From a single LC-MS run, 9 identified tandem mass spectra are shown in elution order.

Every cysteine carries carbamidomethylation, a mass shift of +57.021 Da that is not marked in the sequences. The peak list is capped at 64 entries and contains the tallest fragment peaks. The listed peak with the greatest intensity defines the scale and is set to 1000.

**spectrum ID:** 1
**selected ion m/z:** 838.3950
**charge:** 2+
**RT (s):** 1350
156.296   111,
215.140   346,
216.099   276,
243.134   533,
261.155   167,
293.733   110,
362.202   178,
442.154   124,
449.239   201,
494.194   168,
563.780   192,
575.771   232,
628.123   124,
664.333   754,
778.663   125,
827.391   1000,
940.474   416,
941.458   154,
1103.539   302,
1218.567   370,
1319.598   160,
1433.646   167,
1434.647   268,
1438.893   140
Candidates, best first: {"IENTDYLYGGTSTNK": 0.99}
Modifications: none; Calculated monoisotopic mass: 1674.7737 Da
Peak assignments: 827.391 is y8 | 664.333 is y7 | 243.134 is b2 | 940.474 is y9 | 1218.567 is y11 | 215.140 is a2 | 1103.539 is y10 | 216.099 is int(NT) | 1434.647 is y13+i | 449.239 is y4 | 362.202 is y3 | 261.155 is y2 | 1433.646 is y13 | 1319.598 is y12

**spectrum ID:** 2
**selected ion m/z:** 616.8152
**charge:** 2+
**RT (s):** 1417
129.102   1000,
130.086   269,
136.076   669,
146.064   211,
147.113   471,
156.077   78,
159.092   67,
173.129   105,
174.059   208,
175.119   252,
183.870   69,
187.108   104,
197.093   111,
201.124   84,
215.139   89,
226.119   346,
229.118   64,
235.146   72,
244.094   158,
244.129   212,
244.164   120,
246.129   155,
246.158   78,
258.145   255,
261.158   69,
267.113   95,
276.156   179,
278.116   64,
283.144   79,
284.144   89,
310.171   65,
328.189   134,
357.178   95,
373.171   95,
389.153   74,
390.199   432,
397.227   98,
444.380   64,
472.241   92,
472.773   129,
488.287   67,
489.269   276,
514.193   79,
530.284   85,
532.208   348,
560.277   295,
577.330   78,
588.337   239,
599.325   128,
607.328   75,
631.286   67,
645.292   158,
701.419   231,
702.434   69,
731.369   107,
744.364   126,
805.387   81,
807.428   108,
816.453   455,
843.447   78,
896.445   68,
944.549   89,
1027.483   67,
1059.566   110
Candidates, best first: {"(+42.01)-MDKDIVVNEK": 0.99}
Modifications: acetylation on the N-terminus; Calculated monoisotopic mass: 1231.6118 Da
Peak assignments: 129.102 is y1-H2O | 147.113 is y1 | 816.453 is y7 | 390.199 is y3 | 532.208 is b4 | 489.269 is y4 | 130.086 is y1-NH3 | 258.145 is y2-H2O | 588.337 is y5 | 701.419 is y6 | 244.129 is int(DK) | 146.064 is a1 | 174.059 is b1 | 276.156 is y2 | 244.094 is int(NE) | 645.292 is b5 | 328.189 is int(DIV) | 472.773 is y8^2 | 744.364 is b6 | 1059.566 is y9 | 373.171 is y3-NH3 | 472.241 is y4-NH3 | 944.549 is y8 | 530.284 is y9^2 | 201.124 is int(DI-CO) | 514.193 is b4-H2O | 229.118 is int(DI)

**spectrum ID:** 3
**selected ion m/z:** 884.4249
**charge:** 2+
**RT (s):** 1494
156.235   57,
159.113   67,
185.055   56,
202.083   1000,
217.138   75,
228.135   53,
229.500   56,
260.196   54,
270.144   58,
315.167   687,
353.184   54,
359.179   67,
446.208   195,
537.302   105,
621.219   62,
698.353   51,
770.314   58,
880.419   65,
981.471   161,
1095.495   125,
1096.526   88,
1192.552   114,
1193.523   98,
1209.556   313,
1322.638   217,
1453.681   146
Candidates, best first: {"SNIMINNTNNDNYIK": 0.99}
Modifications: none; Calculated monoisotopic mass: 1766.8257 Da
Peak assignments: 202.083 is b2 | 315.167 is b3 | 1209.556 is y10 | 1322.638 is y11 | 446.208 is b4 | 981.471 is y8 | 1453.681 is y12 | 1095.495 is y9 | 537.302 is y4 | 880.419 is y7 | 185.055 is b2-NH3 | 260.196 is y2 | 228.135 is int(NI)

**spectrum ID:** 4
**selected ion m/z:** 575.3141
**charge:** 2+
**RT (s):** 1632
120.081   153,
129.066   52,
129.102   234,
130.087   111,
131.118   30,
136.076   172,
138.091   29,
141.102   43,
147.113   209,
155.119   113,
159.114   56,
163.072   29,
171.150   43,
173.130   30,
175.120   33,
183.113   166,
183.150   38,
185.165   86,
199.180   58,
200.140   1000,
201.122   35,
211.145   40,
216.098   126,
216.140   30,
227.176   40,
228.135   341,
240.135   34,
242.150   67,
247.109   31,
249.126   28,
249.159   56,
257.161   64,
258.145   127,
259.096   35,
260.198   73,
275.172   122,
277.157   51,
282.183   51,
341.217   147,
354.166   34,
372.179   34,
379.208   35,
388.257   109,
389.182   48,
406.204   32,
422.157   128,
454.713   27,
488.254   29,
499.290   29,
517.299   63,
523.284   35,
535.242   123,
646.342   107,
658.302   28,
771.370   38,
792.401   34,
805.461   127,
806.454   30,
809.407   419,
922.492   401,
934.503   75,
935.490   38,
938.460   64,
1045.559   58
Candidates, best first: {"NLLYEEIQK": 0.99}
Modifications: none; Calculated monoisotopic mass: 1148.6077 Da
Peak assignments: 200.140 is a2 | 809.407 is y6 | 922.492 is y7 | 228.135 is b2 | 129.102 is y1-H2O | 147.113 is y1 | 136.076 is Y immonium | 341.217 is b3 | 422.157 is int(YEE) | 258.145 is y2-NH3 | 535.242 is int(LYEE) | 275.172 is y2 | 130.087 is y1-NH3 | 388.257 is y3 | 646.342 is y5 | 242.150 is int(IQ) | 257.161 is y2-H2O | 517.299 is y4 | 199.180 is int(LL-CO) | 249.159 is int(LY-CO) | 277.157 is int(LY) | 227.176 is int(LL) | 372.179 is int(EEI) | 354.166 is int(EEI-H2O) | 499.290 is y4-H2O

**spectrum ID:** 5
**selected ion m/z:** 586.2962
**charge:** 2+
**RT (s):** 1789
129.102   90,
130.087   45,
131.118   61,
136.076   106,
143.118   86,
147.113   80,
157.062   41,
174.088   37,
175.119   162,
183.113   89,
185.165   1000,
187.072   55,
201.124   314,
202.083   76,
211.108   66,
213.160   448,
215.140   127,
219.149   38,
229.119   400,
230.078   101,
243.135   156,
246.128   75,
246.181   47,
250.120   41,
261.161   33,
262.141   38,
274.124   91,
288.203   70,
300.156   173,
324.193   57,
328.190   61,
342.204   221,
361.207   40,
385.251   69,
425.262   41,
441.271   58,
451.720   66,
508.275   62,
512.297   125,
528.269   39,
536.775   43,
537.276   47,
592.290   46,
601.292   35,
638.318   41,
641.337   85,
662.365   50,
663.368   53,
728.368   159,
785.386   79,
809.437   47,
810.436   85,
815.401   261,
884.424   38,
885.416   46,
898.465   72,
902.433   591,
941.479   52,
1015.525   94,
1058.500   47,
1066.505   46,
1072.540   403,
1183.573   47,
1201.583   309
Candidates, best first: {"ICIFYNDVK": 0.90}
Modifications: only the fixed ones; Calculated monoisotopic mass: 1170.5743 Da
Peak assignments: 136.076 is Y immonium | 274.124 is b2 | 129.102 is y1-H2O | 147.113 is y1 | 785.386 is y6 | 246.128 is a2 | 898.465 is y7 | 246.181 is y2 | 1058.500 is y8 | 130.087 is y1-NH3 | 638.318 is y5 | 361.207 is y3
Apparently also in the isolation window: IVEVIEGLSSSESHIR, charge 3, m/z 585.65; its peaks: 175.119 is y1 | 213.160 is b2 | 288.203 is y2 | 342.204 is b3 | 425.262 is y3 | 441.271 is b4 | 512.297 is y4 | 641.337 is y5 | 728.368 is y6 | 815.401 is y7 | 902.433 is y8 | 1015.525 is y9 | 1072.540 is y10 | 1201.583 is y11

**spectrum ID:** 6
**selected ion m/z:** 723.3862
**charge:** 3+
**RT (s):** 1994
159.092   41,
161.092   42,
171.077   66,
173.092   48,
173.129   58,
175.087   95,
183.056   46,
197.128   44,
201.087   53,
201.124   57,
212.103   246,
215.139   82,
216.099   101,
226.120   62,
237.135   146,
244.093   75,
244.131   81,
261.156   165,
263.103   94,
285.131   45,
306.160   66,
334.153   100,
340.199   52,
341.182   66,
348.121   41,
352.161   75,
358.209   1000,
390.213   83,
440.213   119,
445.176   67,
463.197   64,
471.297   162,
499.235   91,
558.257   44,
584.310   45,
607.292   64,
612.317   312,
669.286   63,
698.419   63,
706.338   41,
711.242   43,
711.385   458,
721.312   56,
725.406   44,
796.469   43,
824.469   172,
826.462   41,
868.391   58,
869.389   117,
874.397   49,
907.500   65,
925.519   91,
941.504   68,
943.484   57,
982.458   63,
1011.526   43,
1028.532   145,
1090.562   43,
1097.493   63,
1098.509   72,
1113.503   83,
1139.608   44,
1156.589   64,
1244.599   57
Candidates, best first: {"VHDFLVLTSQSNENLLPNK": 0.99}
Modifications: none; Calculated monoisotopic mass: 2167.1273 Da
Peak assignments: 358.209 is y3 | 711.385 is b6 | 612.317 is b5 | 212.103 is int(PN) | 824.469 is b7 | 261.156 is y2 | 471.297 is y4 | 237.135 is b2 | 1028.532 is y9 | 216.099 is int(SQ) | 334.153 is b3-H2O | 263.103 is int(DF) | 499.235 is b4 | 925.519 is b8 | 215.139 is int(LT) | 244.131 is y2-NH3 | 352.161 is b3 | 244.093 is int(NE) | 941.504 is y8 | 341.182 is y3-NH3 | 907.500 is b8-H2O | 1156.589 is y10 | 698.419 is y6 | 340.199 is y3-H2O | 197.128 is int(LT-H2O) | 1011.526 is b18^2 | 796.469 is a7 | 826.462 is y15-H2O^2

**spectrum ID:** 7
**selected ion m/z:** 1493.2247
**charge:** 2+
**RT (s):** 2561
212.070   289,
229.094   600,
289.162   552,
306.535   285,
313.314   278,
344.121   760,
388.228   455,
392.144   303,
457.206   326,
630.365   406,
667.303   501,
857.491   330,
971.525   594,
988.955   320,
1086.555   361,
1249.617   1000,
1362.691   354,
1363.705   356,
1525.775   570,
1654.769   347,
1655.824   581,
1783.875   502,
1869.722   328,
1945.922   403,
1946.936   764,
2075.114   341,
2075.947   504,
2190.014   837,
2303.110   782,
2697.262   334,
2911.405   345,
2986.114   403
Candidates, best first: {"NNDINILNEYQEYIYDNNILEVNR": 0.99}
Modifications: none; Calculated monoisotopic mass: 2984.4152 Da
Peak assignments: 1249.617 is y10 | 1946.936 is y15+i | 344.121 is b3 | 229.094 is b2 | 971.525 is y8 | 1525.775 is y12 | 289.162 is y2 | 667.303 is b6-NH3 | 388.228 is y3 | 630.365 is y5 | 1945.922 is y15 | 1086.555 is y9 | 1363.705 is y11+i | 1362.691 is y11 | 2697.262 is b22 | 857.491 is y7 | 457.206 is b4 | 212.070 is b2-NH3

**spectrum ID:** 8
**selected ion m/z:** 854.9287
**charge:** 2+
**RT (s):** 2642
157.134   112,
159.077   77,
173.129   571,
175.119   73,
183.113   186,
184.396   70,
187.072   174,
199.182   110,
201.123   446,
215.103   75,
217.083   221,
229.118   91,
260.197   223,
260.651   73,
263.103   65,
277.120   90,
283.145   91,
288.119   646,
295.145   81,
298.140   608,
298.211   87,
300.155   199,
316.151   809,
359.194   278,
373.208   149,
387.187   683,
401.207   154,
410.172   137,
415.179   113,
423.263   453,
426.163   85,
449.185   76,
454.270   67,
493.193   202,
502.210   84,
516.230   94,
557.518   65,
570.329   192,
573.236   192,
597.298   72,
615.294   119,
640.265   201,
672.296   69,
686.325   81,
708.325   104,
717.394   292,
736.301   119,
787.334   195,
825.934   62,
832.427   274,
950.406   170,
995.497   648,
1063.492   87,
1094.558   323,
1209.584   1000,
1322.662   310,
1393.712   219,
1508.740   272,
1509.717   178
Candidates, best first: {"VTDAIDVYDFFYIK": 0.99}
Modifications: none; Calculated monoisotopic mass: 1707.8396 Da
Peak assignments: 1209.584 is y9 | 316.151 is b3 | 387.187 is b4 | 995.497 is y7 | 288.119 is int(TDA) | 298.140 is b3-H2O | 173.129 is a2 | 423.263 is y3 | 201.123 is b2 | 1094.558 is y8 | 1322.662 is y10 | 717.394 is y5 | 359.194 is a4 | 832.427 is y6 | 1508.740 is y12 | 260.197 is y2 | 217.083 is int(TD) | 1393.712 is y11 | 493.193 is int(DVYD) | 300.155 is int(DAI) | 573.236 is int(YDFF) | 570.329 is y4 | 183.113 is b2-H2O | 187.072 is int(DA) | 401.207 is int(TDAI) | 410.172 is int(DFF) | 615.294 is b6 | 229.118 is int(ID) | 426.163 is int(YDF) | 295.145 is int(FF) | 159.077 is int(DA-CO) | 215.103 is int(DV) | 597.298 is b6-H2O | 263.103 is int(DF)

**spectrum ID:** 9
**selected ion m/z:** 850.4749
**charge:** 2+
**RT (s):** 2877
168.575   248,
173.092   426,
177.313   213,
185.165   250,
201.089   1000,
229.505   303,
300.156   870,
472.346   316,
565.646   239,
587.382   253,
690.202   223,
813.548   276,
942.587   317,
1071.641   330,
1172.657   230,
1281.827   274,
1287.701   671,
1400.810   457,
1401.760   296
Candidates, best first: {"EAVLDTEELLDLLVK": 0.99}
Modifications: none; Calculated monoisotopic mass: 1698.9291 Da
Peak assignments: 201.089 is b2 | 300.156 is b3 | 1287.701 is y11 | 1400.810 is y12 | 173.092 is a2 | 1071.641 is y9 | 942.587 is y8 | 472.346 is y4 | 813.548 is y7 | 587.382 is y5 | 1172.657 is y10

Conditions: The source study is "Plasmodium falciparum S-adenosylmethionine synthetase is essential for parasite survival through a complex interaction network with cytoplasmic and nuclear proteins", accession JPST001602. The study characterises S-adenosylmethionine synthetase (PfSAMS) of Plasmodium falciparum with a conditional knockdown and proximity-dependent biotin identification (BioID). Parasite lines expressing PfSAMS fused to GFP-BirA were biotin-labelled, and biotinylated proteins from schizonts or gametocytes were enriched on streptavidin and compared with controls to define the PfSAMS interaction network. Recorded for this sample: organism: Plasmodium falciparum; strain: NF54; extract: streptavidin pull-down of biotinylated proteins; method: nanoLC-MS/MS Orbitrap Exploris 480 DDA positive mode. Digestion enzyme: trypsin. These are HCD spectra.